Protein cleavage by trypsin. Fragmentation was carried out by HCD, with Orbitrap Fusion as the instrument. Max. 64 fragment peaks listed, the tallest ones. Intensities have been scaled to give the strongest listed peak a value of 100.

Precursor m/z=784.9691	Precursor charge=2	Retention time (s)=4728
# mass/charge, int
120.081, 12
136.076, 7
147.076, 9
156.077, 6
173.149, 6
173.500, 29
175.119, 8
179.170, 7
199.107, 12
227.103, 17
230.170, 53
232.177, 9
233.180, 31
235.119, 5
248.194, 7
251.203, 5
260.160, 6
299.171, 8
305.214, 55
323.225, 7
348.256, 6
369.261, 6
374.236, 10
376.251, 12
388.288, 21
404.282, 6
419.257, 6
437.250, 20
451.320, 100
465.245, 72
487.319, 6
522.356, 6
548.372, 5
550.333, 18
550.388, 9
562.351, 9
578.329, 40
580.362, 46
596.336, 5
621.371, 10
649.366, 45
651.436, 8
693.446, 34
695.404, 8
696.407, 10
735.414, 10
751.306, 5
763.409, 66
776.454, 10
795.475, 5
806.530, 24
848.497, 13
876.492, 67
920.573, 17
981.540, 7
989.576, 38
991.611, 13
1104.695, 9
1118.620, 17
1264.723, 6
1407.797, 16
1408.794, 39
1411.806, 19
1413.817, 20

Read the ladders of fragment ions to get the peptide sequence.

A precursor at m/z 784.9691 with charge 2+ means a neutral mass of 1567.924 Da.

y-ion series, C-terminus onward, starting at 19.018 (water plus a proton):
y1 451.320: +432.302 = K(+304.21)
y2 580.362: +129.042 = E
y3 693.446: +113.084 = L/I
y4 806.530: +113.084 = L/I
y5 920.573: +114.043 = N
y6 991.611: +71.038 = A
y7 1104.695: +113.084 = L/I
Step from the final y ion to the whole peptide (MH+): 464.24 = C(+57.02) with the terminal +304.21

The b series goes from the N-terminus, and its starting value is a proton (1.007):
b1 465.245: +464.238 = C(+57.02) with the terminal +304.21
b2 578.329: +113.084 = L/I
b3 649.366: +71.037 = A
b4 763.409: +114.043 = N
b5 876.492: +113.083 = L/I
b6 989.576: +113.084 = L/I
b7 1118.620: +129.044 = E
Remainder from the last b ion to MH+ minus water: 432.30 = K(+304.21)

With a calculated mass of 1567.925 Da, [TMTpro]-C[Carbamidomethyl]LANLIEK[TMTpro] is the matched peptide. Note that the steps do not separate L from I.

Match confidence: 99%
Identified fragments:
451.320  y1
580.362  y2
693.446  y3
806.530  y4
920.573  y5
991.611  y6
1104.695  y7
465.245  b1
578.329  b2
649.366  b3
763.409  b4
876.492  b5
989.576  b6
1118.620  b7
562.351  y2-H2O
437.250  a1
550.333  a2
621.371  a3
735.414  a4
848.497  a5
776.454  prec-NH3^2
299.171  internal LAN
305.214  whole tag